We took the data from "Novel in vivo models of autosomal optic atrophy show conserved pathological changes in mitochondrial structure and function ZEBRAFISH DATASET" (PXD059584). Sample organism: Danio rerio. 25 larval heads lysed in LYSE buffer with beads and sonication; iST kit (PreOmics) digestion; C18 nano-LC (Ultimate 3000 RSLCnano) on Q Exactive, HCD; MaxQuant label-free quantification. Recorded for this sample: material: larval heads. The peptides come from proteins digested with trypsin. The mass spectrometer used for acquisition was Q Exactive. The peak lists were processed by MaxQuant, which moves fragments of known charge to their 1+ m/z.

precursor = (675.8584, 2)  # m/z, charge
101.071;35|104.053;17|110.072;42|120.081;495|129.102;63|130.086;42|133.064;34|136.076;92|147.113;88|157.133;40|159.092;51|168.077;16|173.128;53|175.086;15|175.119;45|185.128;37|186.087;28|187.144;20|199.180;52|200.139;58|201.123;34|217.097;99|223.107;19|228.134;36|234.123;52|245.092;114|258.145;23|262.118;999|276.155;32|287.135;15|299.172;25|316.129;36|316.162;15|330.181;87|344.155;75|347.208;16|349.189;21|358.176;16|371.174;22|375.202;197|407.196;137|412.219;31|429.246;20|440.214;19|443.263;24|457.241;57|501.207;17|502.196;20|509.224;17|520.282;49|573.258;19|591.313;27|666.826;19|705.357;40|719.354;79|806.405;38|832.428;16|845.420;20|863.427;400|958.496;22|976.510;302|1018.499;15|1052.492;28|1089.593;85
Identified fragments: 104.05 = immonium M, 120.08 = immonium F, 129.10 = y1-H2O, 130.09 = y1-NH3, 147.11 = y1, 157.13 = int(AI-CO), 185.13 = int(AI), 186.09 = int(NA), 200.14 = int(NI-CO), 228.13 = int(NI), 234.12 = a2, 245.09 = b2-NH3, 258.15 = y2-H2O, 262.12 = b2, 276.16 = y2, 287.14 = int(TNA), 299.17 = int(NAI), 344.16 = int(GTNA), 347.21 = a3, 358.18 = b3-NH3, 375.20 = b3, 407.20 = y3, 520.28 = y4, 591.31 = y5, 705.36 = y6, 806.41 = y7, 845.42 = y8-H2O, 863.43 = y8, 958.50 = y9-H2O, 976.51 = y9, 1089.59 = y10
Top candidate: FNILGTNAIMEK, probability 99%
Modified residues: none
Elemental formula: C60H99N15O18S
Monoisotopic mass: 1349.7013 Da
Backbone bonds with an ion: 10 of 11
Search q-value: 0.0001
Precursor neutral mass: 1349.702 Da